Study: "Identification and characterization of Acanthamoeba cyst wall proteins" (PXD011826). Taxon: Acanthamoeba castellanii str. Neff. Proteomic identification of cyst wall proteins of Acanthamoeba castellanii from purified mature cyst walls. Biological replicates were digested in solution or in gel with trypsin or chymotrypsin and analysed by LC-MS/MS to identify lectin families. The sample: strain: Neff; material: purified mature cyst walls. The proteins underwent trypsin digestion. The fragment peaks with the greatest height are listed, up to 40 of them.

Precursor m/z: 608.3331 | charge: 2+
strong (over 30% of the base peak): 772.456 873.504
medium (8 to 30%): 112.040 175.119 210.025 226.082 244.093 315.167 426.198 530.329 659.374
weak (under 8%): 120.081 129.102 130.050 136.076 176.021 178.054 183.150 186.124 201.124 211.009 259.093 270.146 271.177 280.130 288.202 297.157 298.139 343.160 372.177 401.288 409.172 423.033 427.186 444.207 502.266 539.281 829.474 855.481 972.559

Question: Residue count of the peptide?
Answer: 10 residues in total.

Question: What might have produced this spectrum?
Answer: (ac)-SNVTLEELLR
Match probability: 0.99

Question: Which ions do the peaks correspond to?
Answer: y1 at 175.119; y2 at 288.202; y3 at 401.288; y4 at 530.329; y5 at 659.374; y6 at 772.456; y7 at 873.504; b1 at 130.050; b2 at 244.093; b3 at 343.160; b4 at 444.207; y2-NH3 at 271.177; b2-H2O at 226.082; b4-H2O at 426.198; b4-NH3 at 427.186; b5-H2O at 539.281; a3 at 315.167; internal VT at 201.124; internal EE at 259.093; internal LEE at 372.177

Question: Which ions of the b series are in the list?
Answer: b1, b2, b3 and b4.

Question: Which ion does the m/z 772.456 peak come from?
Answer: mz=772.456; ion=y6; description=the last 6 residues (LEELLR), charge 1+

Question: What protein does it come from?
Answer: Uncharacterized protein (ACA1_356170, L8HGM6), residues 2 to 11; the same sequence is also encoded elsewhere (other genes: 1).